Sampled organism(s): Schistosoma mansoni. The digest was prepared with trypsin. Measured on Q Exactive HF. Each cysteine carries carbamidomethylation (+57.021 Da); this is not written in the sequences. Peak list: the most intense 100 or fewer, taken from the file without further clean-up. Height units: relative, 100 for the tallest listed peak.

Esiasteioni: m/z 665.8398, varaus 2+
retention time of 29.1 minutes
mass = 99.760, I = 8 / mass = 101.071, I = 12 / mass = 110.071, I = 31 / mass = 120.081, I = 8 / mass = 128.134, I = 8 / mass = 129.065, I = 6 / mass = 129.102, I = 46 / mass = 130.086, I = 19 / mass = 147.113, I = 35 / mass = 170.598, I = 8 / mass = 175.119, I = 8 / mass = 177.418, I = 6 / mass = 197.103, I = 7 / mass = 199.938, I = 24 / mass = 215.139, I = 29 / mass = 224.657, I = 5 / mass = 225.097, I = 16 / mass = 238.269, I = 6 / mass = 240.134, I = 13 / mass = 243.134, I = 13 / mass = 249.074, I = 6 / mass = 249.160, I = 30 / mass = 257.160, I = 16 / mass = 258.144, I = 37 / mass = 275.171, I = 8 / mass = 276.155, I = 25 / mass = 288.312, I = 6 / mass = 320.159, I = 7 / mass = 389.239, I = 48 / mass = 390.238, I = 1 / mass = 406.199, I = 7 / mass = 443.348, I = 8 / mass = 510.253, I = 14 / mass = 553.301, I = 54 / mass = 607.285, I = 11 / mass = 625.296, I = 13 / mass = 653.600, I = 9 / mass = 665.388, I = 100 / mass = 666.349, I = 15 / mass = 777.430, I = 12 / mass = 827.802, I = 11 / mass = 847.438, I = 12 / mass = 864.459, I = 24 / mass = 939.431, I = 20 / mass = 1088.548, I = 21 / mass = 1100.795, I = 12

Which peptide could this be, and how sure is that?
EISHSAFANVQK 99%

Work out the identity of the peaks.
147.113 [y1 +K], 275.171 [y2 +Q], 777.430 [y7], 864.459 [y8 +S], 1088.548 [y10 +SH], 243.134 [b2 +EI], 625.296 [b6], 129.102 [y1-H2O], 130.086 [y1-NH3], 257.160 [y2-H2O], 258.144 [y2-NH3], 847.438 [y8-NH3], 607.285 [b6-H2O], 939.431 [b9-H2O], 215.139 [a2], 197.103 [int. SH-CO], 225.097 [int. SH], 101.071 [Q immonium], 110.071 [H immonium], 120.081 [F immonium]

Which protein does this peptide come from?
Putative arf gtpase-activating protein (A0A3Q0KTV1), residues 314 to 325.